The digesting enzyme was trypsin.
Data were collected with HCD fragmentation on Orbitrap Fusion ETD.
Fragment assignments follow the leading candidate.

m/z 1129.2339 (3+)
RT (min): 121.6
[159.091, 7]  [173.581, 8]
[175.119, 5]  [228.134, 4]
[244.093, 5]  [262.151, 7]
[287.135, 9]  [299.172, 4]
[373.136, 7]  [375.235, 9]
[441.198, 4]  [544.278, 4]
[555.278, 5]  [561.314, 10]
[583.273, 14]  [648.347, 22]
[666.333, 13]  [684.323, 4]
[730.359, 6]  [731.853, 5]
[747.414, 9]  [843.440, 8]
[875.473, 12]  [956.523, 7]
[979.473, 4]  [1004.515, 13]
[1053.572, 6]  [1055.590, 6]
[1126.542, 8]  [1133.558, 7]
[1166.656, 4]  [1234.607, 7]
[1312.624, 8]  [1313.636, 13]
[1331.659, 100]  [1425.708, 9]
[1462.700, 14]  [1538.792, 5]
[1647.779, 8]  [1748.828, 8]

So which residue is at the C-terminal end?
Arginine (R)

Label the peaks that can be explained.
y1 +R 175.119, y2 +S 262.151, y3 +L 375.235, y4 +W 561.314, y5 +S 648.347, y6 +V 747.414, y7 +Q 875.473, y8 +E 1004.515, y9 +E 1133.558, y10 +T 1234.607, y11 +P 1331.659, y11^2+ 666.333, y12 +M 1462.700, y12^2+ 731.853, y14 +GQ 1647.779, y15 +T 1748.828, b3 +GGE 244.093, b4 +E 373.136, b6 +PL 583.273, b10 979.473, b11 +F 1126.542, b12 +W 1312.624, b13 +L 1425.708, b14 +L 1538.792, a6 555.278, int. QV 228.134, int. TGQ 287.135, int. PEGLF 544.278, int. PTEEQV 684.323, int. PEGLFW 730.359, immonium W 159.091, b12 isotope 1313.636

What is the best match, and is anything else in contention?
GGEEPLPEGLFWLLVTGQMPTEEQVSWLSR
ID confidence: high, 99%

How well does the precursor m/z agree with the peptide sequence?
Against the calculated m/z of 1129.2306, the error is +2.9 ppm.

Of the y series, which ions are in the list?
y1, y2, y3, y4, y5, y6, y7, y8, y9, y10, y11, y12, y14 and y15.